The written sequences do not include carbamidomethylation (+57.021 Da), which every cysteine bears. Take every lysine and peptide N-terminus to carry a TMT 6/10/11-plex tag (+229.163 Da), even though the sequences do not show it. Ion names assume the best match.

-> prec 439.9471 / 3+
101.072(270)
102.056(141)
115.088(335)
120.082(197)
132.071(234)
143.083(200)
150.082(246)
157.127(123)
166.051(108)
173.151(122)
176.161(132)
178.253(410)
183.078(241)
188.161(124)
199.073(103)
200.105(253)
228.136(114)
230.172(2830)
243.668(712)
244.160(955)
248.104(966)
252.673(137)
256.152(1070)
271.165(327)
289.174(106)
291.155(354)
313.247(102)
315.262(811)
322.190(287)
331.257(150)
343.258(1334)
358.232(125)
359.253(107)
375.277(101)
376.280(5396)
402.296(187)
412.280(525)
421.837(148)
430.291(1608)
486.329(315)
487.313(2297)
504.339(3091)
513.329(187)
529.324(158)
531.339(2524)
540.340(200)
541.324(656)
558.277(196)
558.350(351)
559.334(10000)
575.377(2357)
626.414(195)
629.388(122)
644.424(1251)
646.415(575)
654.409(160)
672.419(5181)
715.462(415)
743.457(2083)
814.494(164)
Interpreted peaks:
ion	m/z
imm(Q)	101.072
imm(E)	102.056
int. AA-CO	115.088
int. AA	143.083
int. AQ	200.105
cleaved tag	230.172
y2-NH3(2+)	244.160
y2(2+)	252.673
a1	315.262
b1	343.258
y1-NH3	359.253
y1	376.280
a2	402.296
b2-H2O	412.280
b2	430.291
y2-H2O	486.329
y2-NH3	487.313
y2	504.339
a3	531.339
b3-H2O	541.324
y3-NH3	558.350
b3	559.334
y3	575.377
y4-NH3	629.388
a4	644.424
y4	646.415
b4-H2O	654.409
b4	672.419
a5	715.462
b5	743.457
b6	814.494
Proposed sequence: ISELAAQK
Est. probability: 0.99
Modified residues: only the fixed ones
Theoretical neutral mass: 1316.8069 Da
Precursor mass error: +9.5 ppm
Explained intensity: 86%
Taxon: Desulfitobacterium hafniense
Precursor neutral mass: 1316.819 Da
Stretches of unproven order: none

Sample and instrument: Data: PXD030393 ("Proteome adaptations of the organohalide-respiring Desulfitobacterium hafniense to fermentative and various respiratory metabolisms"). Species sampled: Desulfitobacterium hafniense DCB-2. Protease: trypsin. Peptides were fragmented with HCD and the spectra were recorded on Orbitrap Fusion Lumos.